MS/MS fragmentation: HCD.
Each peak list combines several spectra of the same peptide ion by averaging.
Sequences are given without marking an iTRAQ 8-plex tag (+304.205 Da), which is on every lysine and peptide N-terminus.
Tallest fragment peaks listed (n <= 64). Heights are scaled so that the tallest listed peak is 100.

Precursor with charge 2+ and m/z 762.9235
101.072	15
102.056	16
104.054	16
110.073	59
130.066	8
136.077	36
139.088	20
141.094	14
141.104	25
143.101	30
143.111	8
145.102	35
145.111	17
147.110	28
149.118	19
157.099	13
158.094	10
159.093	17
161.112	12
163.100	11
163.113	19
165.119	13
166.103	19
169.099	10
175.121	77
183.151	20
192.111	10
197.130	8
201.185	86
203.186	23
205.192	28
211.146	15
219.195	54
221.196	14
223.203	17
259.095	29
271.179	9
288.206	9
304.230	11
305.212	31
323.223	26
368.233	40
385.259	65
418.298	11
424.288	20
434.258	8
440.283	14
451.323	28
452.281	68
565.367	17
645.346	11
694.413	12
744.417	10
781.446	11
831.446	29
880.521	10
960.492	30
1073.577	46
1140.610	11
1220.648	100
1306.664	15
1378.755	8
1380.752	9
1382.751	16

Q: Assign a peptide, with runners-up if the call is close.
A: FIESVMEPLR
Confidence: almost certain
Other contenders: n/a

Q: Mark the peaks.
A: 102.056 E immonium, 104.054 M immonium, 158.094 y1-NH3+, 175.121 y1+, 271.179 y2-NH3+, 288.206 y2+, 305.212 intact tag, 368.233 y3-NH3+, 385.259 y3+, 424.288 a1+, 452.281 b1+, 565.367 b2+, 645.346 y5+, 694.413 b3+, 744.417 y6+, 781.446 b4+, 831.446 y7+, 880.521 b5+, 960.492 y8+, 1073.577 y9+, 1140.610 b7+

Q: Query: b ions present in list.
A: b1, b2, b3, b4, b5 and b7.

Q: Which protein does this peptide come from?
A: Dihydroorotase (pyrC, P05020), residues 157 to 166.

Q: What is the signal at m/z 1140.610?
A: You are looking at b7+ at m/z 1140.610, which corresponds to the first 7 residues (FIESVME), charge 1+.

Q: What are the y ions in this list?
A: y1, y2, y3, y5, y6, y7, y8 and y9.